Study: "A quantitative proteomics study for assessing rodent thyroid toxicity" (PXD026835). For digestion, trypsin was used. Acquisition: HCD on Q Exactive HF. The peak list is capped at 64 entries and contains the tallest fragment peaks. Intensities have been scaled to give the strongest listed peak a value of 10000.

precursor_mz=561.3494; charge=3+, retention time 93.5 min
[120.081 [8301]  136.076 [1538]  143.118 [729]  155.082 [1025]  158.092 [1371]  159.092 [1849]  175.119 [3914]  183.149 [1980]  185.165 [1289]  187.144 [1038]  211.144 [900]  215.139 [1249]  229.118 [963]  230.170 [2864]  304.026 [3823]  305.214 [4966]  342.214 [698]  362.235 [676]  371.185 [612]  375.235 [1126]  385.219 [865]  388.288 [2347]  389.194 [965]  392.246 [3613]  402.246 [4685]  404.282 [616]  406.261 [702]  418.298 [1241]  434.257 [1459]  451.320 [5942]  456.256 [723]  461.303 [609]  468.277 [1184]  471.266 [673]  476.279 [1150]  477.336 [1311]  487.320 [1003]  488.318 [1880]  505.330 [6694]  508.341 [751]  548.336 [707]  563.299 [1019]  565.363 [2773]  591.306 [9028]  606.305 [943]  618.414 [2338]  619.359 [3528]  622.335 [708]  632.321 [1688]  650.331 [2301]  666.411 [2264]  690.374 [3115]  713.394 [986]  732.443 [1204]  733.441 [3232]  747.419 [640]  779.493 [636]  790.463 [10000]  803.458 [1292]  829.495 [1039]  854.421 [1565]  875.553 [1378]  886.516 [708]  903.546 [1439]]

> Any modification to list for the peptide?
Yes - a TMTpro tag on the N-terminus and a TMTpro tag on K10.

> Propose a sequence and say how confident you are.
(tmtpro)-SLIDGILTNK(tmtpro)
Est. probability: 0.99

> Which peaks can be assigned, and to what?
[(451.320, "y1 +K(tmtpro)"), (565.363, "y2 +N"), (666.411, "y3 +T"), (779.493, "y4 +L"), (392.246, "b1 +(tmtpro)-S"), (505.330, "b2 +L"), (618.414, "b3 +I"), (733.441, "b4 +D"), (790.463, "b5 +G"), (903.546, "b6 +I"), (548.336, "y2-NH3"), (875.553, "y5-NH3"), (487.320, "b2-H2O"), (477.336, "a2"), (305.214, "cleaved tag")]
Probably mixed in: (tmtpro)-EESFGPIMIISR (3+), giving y1 175.119, y3 375.235, y4 488.318, b2 563.299, y5 619.359, b3 650.331, y6 732.443, y7 829.495, b5 854.421, y8 886.516